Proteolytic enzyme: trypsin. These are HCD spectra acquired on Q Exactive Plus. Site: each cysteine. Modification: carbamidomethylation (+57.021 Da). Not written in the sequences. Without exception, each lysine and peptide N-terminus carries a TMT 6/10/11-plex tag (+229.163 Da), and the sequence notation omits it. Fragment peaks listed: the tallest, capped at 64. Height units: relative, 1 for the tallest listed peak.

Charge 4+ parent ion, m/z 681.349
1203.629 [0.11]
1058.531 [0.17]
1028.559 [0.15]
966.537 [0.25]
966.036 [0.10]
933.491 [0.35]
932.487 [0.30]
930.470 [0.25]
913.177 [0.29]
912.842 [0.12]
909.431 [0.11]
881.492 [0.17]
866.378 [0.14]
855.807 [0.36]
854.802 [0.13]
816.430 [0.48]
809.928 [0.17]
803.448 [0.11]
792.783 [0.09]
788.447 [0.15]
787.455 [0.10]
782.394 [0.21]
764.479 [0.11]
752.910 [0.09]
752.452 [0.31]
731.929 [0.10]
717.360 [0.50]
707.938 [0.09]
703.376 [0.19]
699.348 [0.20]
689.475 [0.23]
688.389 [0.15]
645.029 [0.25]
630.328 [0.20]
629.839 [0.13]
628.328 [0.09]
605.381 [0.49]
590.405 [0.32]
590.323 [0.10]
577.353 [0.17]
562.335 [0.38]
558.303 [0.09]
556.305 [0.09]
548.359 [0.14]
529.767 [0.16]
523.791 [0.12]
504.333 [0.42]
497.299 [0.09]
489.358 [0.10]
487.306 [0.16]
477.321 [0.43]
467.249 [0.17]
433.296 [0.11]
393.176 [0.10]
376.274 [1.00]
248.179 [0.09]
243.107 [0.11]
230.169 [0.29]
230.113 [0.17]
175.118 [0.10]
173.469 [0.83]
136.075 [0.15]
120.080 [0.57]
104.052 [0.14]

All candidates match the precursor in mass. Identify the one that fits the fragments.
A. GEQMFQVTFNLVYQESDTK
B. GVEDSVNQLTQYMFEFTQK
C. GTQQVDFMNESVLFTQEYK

Answer B: GVEDSVNQLTQYMFEFTQK. b and y ions that find a matching peak: 2 for A, 11 for B and 1 for C.

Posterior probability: 99%
Fragment annotation: 104.052 = imm(M); 120.080 = imm(F); 136.075 = imm(Y); 230.169 = intact tag; 376.274 = y1; 393.176 = int. TQY; 487.306 = a3; 504.333 = y2; 605.381 = y3; 630.328 = b4; 699.348 = b5-H2O; 717.360 = b5; 752.452 = y4; 816.430 = b6; 881.492 = y5; 930.470 = b7; 1028.559 = y6; 1058.531 = b8